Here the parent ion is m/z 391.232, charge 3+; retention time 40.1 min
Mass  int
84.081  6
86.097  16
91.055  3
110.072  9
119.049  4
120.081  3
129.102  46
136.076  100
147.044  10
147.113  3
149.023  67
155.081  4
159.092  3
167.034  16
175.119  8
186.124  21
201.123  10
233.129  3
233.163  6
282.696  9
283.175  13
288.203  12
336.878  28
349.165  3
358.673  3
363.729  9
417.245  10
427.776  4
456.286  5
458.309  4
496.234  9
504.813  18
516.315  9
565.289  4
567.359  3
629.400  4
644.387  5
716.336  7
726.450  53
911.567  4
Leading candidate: YPGKPLVELR
Reliability: secure, 99%
Lower-ranked matches: none close
Chemical formula: C55H90N14O14
Organism: Paracoccus denitrificans
Interpreted peaks:
- imm(K-NH3), 84.08
- imm(L/I), 86.10
- imm(Y), 136.08
- PG internal, 155.08
- y(1), 175.12
- GK internal, 186.12
- a(2), 233.13
- PGK internal, 283.18
- y(2), 288.20
- y(9)+++, 336.88
- y(6)++, 363.73
- y(3), 417.25
- y(7)++, 427.78
- y(8)++, 456.29
- y(9)++, 504.81
- y(4), 516.32
- y(5), 629.40
- y(6), 726.45
- y(8), 911.57

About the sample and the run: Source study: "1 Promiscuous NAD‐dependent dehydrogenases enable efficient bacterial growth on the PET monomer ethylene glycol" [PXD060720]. Sample species: Paracoccus denitrificans SD1. The sample: material: cells. Digested with trypsin. Run on Orbitrap Exploris 480, fragmented with HCD.